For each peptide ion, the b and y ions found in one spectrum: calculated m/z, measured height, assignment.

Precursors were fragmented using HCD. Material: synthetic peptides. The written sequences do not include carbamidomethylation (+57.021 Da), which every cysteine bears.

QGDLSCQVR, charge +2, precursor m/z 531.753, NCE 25
175.119 19 y1+
186.087 6 b2+
274.187 12 y2+
301.114 10 b3+
325.158 6 y5++
381.700 8 y6++
402.246 17 y3+
414.198 4 b4+
439.213 3 y7++
501.230 3 b5+
562.277 54 y4+
649.309 100 y5+
661.261 1 b6+
762.393 16 y6+
877.420 14 y7+
934.441 11 y8+

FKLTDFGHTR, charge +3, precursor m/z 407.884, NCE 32
175.119 35 y1+
207.116 33 y3++
235.627 21 y4++
276.167 59 y2+
303.168 1 b5++
309.161 56 y5++
366.675 22 y6++
389.255 11 b3+
413.226 37 y3+
417.199 50 y7++
470.247 98 y4+
473.741 21 y8++
537.788 12 y9++
605.329 8 b5+
617.315 100 y5+
732.342 92 y6+
833.390 84 y7+
946.474 15 y8+

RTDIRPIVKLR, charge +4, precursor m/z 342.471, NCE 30
175.119 32 y1+
208.653 3 y3++
258.156 4 b2+
258.187 3 y4++
288.203 66 y2+
321.688 18 b5++
332.234 49 y8+++
363.255 4 y6++
370.214 18 b6++
373.183 100 b3+
416.298 79 y3+
426.756 39 b7++
441.306 8 y7++
476.290 6 b8++
486.267 3 b4+
497.848 2 y8++
515.366 17 y4+
540.338 2 b9++
628.450 2 y5+
725.503 2 y6+

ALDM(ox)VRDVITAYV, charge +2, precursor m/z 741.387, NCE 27
118.086 3 y1+
185.128 4 b2+
281.150 92 y2+
300.155 2 b3+
352.187 5 y3+
447.191 2 b4+
453.234 6 y4+
458.731 15 b8++
515.273 13 b9++
546.259 1 b5+
565.797 41 b10++
601.316 17 b11++
682.848 5 b12++
702.360 2 b6+
817.387 4 b7+
916.456 23 b8+
936.515 2 y8+
1029.540 43 b9+
1130.587 23 b10+
1201.625 100 b11+
1297.646 2 y11+
1364.688 6 b12+